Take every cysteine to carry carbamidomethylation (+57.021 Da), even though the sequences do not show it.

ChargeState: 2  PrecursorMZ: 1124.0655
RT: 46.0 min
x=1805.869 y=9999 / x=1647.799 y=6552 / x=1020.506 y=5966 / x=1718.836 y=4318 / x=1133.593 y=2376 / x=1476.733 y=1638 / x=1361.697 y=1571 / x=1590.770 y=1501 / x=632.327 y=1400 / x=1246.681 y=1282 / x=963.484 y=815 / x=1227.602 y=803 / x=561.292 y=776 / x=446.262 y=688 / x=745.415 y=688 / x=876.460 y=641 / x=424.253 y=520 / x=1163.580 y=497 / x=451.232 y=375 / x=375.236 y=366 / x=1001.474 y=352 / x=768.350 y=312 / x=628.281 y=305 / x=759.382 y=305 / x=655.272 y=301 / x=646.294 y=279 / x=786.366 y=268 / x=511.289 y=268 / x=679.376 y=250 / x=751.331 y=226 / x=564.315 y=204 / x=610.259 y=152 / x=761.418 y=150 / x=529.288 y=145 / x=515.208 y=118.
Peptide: AVASISAGNDDLIGSMIADAIDK
Probability: 99%
Mods: none
Chemical formula: C94H159N25O36S
Bonds covered: 15 of 22
Peak labels: 424.253 [b5-H2O] | 446.262 [y4] | 511.289 [b6-H2O] | 561.292 [y5] | 632.327 [y6] | 745.415 [y7] | 876.460 [y8] | 963.484 [y9] | 1020.506 [y10] | 1133.593 [y11] | 1246.681 [y12] | 1361.697 [y13] | 1476.733 [y14] | 1590.770 [y15] | 1647.799 [y16] | 1718.836 [y17] | 1805.869 [y18]

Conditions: Organism of origin: Arabidopsis thaliana. Experimental condition: strain: Col-0; time: 2.5 weeks growth; medium: soil, 16 hour photoperiod. The proteins had been digested by trypsin. Measured on Q Exactive.